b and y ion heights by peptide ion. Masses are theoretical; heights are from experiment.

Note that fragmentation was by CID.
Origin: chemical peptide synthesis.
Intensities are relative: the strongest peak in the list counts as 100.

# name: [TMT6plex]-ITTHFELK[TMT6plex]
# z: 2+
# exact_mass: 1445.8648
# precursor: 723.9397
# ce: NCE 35
#质荷比	相对强度	归属
343.254	32	b1
376.276	100	y1
383.239	3	y4^2
415.242	2	b5^2
444.302	21	b2
451.768	6	y5^2
479.763	3	b6^2
489.360	46	y2
502.292	3	y6^2
536.305	4	b7^2
545.350	22	b3
552.816	18	y7^2
618.402	39	y3
682.409	20	b4
765.471	35	y4
829.477	24	b5
902.530	31	y5
958.520	35	b6
1003.577	22	y6
1071.604	38	b7
1104.625	51	y7

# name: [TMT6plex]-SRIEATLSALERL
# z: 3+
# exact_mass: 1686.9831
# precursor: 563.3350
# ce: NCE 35
#质荷比	相对强度	归属
237.155	8	b2^2
288.203	25	y2
344.703	17	y6^2
358.219	58	b4^2
417.246	17	y3
444.261	25	b6^2
473.303	8	b2
487.287	8	y9^2
500.803	25	b7^2
530.330	50	y4
544.319	67	b8^2
551.809	17	y10^2
579.838	75	b9^2
601.367	25	y5
636.380	75	b10^2
688.399	67	y6
700.901	100	b11^2
778.952	8	b12^2
801.483	17	y7
902.531	17	y8
973.568	17	y9

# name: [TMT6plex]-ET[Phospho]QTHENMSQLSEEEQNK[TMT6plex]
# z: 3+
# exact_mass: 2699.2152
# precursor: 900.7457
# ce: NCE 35
#质荷比	相对强度	归属
309.692	2	y3^2
359.213	6	b1
374.214	4	y4^2
376.276	71	y1
438.735	5	y5^2
453.700	2	b5^2
490.319	22	y2
503.256	6	y6^2
518.221	12	b6^2
540.227	9	b2
546.772	18	y7^2
575.242	44	b7^2
603.314	14	y8^2
618.377	56	y3
640.763	36	b8^2
667.344	8	y9^2
668.285	9	b3
684.279	15	b9^2
710.859	4	y10^2
747.420	58	y4
748.308	77	b10^2
769.333	9	b4
776.380	17	y11^2
804.850	58	b11^2
833.401	21	y12^2
848.366	30	b12^2
876.462	62	y5
906.392	4	b5
912.887	11	b13^2
966.452	14	y14^2
977.409	66	b14^2
1005.505	44	y6
1016.976	6	y15^2
1035.435	14	b6
1041.930	54	b15^2
1081.005	8	y16^2
1092.537	100	y7
1105.959	37	b16^2
1149.478	4	b7
1162.981	22	b17^2
1171.512	2	y17^2
1205.621	37	y8
1280.518	12	b8
1333.680	7	y9
1367.550	3	b9
1420.712	15	y10
1495.609	5	b10
1551.752	5	y11
1608.693	7	b11

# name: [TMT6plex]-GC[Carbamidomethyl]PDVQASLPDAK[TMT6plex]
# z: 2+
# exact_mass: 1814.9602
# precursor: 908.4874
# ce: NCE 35
#质荷比	相对强度	归属
287.192	2	b1
376.276	9	y1
447.313	70	y2
544.275	2	b3
562.340	3	y3
636.854	3	y10^2
659.393	100	y4
758.370	14	b5
765.395	1	y12^2
772.477	12	y5
859.509	17	y6
886.429	21	b6
930.546	12	y7
957.466	13	b7
1044.498	13	b8
1058.604	9	y8
1157.673	67	y9
1254.635	2	b10
1272.700	1	y10
1369.662	75	b11
1440.699	6	b12
1529.783	1	y12

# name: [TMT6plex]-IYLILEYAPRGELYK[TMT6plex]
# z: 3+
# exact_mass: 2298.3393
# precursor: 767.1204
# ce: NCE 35
#质荷比	相对强度	归属
343.254	14	b1
376.276	15	y1
506.318	13	b2
539.339	9	y2
546.324	9	y7^2
581.843	6	y8^2
619.402	20	b3
652.423	15	y3
663.374	100	y9^2
727.896	14	y10^2
731.437	14	b10^2
732.486	31	b4
781.466	2	y4
784.438	18	y11^2
824.469	8	b12^2
838.487	14	y5
840.980	25	y12^2
845.570	16	b5
881.011	5	b13^2
897.522	22	y13^2
962.543	9	b14^2
974.612	38	b6
979.053	80	y14^2
994.588	2	y6
1091.641	4	y7
1137.676	7	b7
1162.678	3	y8
1208.713	7	b8
1305.766	2	b9
1325.741	3	y9
1454.784	2	y10
1567.868	2	y11